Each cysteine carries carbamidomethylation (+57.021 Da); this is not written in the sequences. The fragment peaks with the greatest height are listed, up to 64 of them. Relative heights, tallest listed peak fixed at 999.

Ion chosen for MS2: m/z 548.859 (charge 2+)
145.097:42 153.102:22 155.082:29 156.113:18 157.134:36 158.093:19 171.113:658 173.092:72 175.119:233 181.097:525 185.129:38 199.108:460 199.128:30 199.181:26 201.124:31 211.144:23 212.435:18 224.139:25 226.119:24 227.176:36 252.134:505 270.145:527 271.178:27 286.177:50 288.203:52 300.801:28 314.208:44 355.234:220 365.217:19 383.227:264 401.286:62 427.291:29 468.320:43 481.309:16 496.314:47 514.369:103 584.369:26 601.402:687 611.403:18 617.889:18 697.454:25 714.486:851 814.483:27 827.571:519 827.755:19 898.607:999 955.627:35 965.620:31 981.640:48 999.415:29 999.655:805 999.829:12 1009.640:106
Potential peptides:
1. PTALLSLLLR 99%
Mods: none | Elemental formula: C51H93N13O13 | Monoisotopic mass: 1095.7016 Da | Share of listed intensity explained: 94% | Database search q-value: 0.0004 | From protein: Glucokinase regulatory protein (Gckr, Q07071) | Species: Rattus norvegicus | Residues the ladder does not order: none
Labelled peaks: 898.607: y8, 714.486: y6, 999.655: y9, 601.402: y5, 171.113: a2, 270.145: b3, 181.097: b2-18, 827.571: y7, 252.134: b3-18, 199.108: b2, 383.227: b4, 175.119: y1, 355.234: a4, 514.369: y4, 173.092: internal TA, 401.286: y3, 288.203: y2, 286.177: internal TAL, 981.640: y9-18, 496.314: b5, 314.208: internal LLS, 468.320: a5, 145.097: internal TA-28, 185.129: internal AL, 157.134: internal AL-28, 227.176: internal LL, 201.124: internal LS, 155.082: internal TA-18, 427.291: internal LLSL, 271.178: y2-17, 199.181: internal LL-28, 697.454: y6-17, 158.093: y1-17, 365.217: b4-18

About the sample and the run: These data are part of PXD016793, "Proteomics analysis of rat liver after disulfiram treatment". Species of origin: Rattus norvegicus. Sample conditions: strain: Sprague-Dawley; material: liver; treatment: none (standard diet alone); dose: 0 mg/kg body weight; medium: standard diet; time: 12 weeks. Digestion was done with trypsin. Peptides were fragmented with HCD and the spectra were recorded on Q Exactive.